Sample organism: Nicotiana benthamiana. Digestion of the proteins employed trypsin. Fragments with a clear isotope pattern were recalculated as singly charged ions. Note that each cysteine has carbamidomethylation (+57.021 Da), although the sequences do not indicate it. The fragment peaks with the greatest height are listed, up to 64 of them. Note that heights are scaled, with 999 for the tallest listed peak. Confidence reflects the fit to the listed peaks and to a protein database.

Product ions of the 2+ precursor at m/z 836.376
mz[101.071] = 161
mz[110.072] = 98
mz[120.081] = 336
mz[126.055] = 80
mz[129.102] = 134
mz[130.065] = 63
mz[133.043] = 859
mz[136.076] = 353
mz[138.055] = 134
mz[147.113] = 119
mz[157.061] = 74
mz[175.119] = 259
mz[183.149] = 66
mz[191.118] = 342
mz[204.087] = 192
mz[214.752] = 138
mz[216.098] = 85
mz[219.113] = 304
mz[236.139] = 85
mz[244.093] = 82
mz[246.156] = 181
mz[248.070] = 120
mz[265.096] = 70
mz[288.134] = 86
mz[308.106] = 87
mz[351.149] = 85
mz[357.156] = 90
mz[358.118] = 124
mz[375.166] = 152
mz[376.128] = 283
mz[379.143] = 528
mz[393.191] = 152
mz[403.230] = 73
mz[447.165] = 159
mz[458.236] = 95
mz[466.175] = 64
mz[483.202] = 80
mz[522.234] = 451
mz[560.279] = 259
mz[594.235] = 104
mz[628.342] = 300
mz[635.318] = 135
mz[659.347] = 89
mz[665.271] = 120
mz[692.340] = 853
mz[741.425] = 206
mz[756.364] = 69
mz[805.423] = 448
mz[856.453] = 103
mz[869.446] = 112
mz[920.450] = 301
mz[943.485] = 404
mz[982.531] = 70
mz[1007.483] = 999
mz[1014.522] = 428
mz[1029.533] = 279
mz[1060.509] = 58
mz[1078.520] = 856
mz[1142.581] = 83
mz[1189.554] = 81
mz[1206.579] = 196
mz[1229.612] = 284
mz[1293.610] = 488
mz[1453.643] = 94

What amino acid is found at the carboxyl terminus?
Arginine [R].

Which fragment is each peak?
y1+ at 175.12; y2+ at 246.16; y3+ at 393.19; y4+ at 522.23; y5+ at 635.32; y6+ at 692.34; y7+ at 805.42; y8+ at 920.45; y9+ at 1007.48; y10+ at 1078.52; y11+ at 1206.58; y12+ at 1293.61; y13+ at 1453.64; b2+ at 219.11; b3+ at 379.14; b4+ at 466.18; b5+ at 594.24; b6+ at 665.27; y4-CH4SO+ at 458.24; y6-CH4SO+ at 628.34; y7-CH4SO+ at 741.43; y8-CH4SO+ at 856.45; y9-CH4SO+ at 943.49; y10-CH4SO+ at 1014.52; y10-H2O+ at 1060.51; y11-CH4SO+ at 1142.58; y11-NH3+ at 1189.55; y12-CH4SO+ at 1229.61; a2+ at 191.12; a3+ at 351.15; SQ internal at 216.10; CS internal at 248.07; FC internal at 308.11; CSQ-H2O internal at 358.12; CSQ internal at 376.13; CSQA internal at 447.17; imm Q at 101.07; imm F at 120.08; imm C(cam) at 133.04

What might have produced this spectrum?
AFCSQASDLGIEM[+15.9949]AR (confident)

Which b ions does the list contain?
b2, b3, b4, b5 and b6.

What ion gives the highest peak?
Peak at m/z 1007.483, assigned y9+: the last 9 residues (SDLGIEMAR), charge 1+.

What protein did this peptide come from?
Enhancer of mRNA-decapping protein 4-like (LOC104212448, A0A1U7UVF3, Nicotiana sylvestris), residues 871 to 885; it is shared, with other genes numbering 4.

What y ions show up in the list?
y1, y2, y3, y4, y5, y6, y7, y8, y9, y10, y11, y12 and y13.